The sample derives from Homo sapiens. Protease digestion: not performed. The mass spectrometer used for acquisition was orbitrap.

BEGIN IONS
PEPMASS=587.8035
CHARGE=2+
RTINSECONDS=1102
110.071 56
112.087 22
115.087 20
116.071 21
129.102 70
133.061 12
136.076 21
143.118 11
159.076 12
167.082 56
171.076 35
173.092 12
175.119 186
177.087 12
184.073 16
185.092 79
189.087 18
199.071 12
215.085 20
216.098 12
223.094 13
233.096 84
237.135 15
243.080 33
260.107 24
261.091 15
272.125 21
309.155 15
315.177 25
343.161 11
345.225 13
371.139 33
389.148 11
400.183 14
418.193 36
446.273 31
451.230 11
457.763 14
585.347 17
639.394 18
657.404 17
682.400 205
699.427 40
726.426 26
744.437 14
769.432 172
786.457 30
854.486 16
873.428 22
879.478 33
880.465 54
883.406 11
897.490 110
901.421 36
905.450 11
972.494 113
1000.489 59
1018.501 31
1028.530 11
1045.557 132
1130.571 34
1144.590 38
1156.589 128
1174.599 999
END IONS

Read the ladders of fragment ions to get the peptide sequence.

Precursor (2+) at m/z 587.8035: neutral mass 1173.592 Da.

The y-ion series, read from the C-terminus, with a start of 19.018 (water plus a proton):
y1 175.119: +156.101 = R
y3 345.225: +170.106 = possibly A + V, or G + L/I (order not shown)
y4 446.273: +101.048 = T
y6 699.427: +253.154 = possibly P + R (order not shown)
y7 786.457: +87.030 = S
y9 1045.557: +259.100 = possibly C + R, or M + Q (order not shown)
Subtract the last y ion from the whole peptide (MH+): 129.04 = E

Here is the b series, read from the N-terminus and starting from a proton (1.007):
b2 261.091: +260.084 = possibly E + M (order not shown)
b3 389.148: +128.057 = Q
b ion 901.421: +512.273 = a gap that this step does not resolve
b ion 1000.489: +99.068 = V
What remains between the final b ion and the whole peptide (MH+, less water)? 156.10 = R

Across the two ladders, b 261.091 to the complement of y 1045.557: 131.04 = M
Across the two ladders, b 901.421 to the complement of y 345.225: 71.04 = A

What the steps support is EMQS[253.154 Da]TAVR; they leave the rest open.

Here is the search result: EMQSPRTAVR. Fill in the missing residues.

PR accounts for the 253.154 gap (calc. 253.154).
Calculated mass 1173.592 Da; observed 1173.592 Da.

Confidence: confident
Ion assignments: {"175.119": "y1+", "345.225": "y3+", "446.273": "y4+", "699.427": "y6+", "786.457": "y7+", "457.763": "y8++", "1045.557": "y9+", "261.091": "b2+", "389.148": "b3+", "901.421": "b8+", "1000.489": "b9+", "585.347": "y5-NH3+", "682.400": "y6-NH3+", "769.432": "y7-NH3+", "897.490": "y8-NH3+", "1028.530": "y9-NH3+", "243.080": "b2-H2O+", "371.139": "b3-H2O+", "883.406": "b8-H2O+", "233.096": "a2+", "873.428": "a8+", "972.494": "a9+", "1174.599": "p+", "112.087": "imm(R-NH3)"}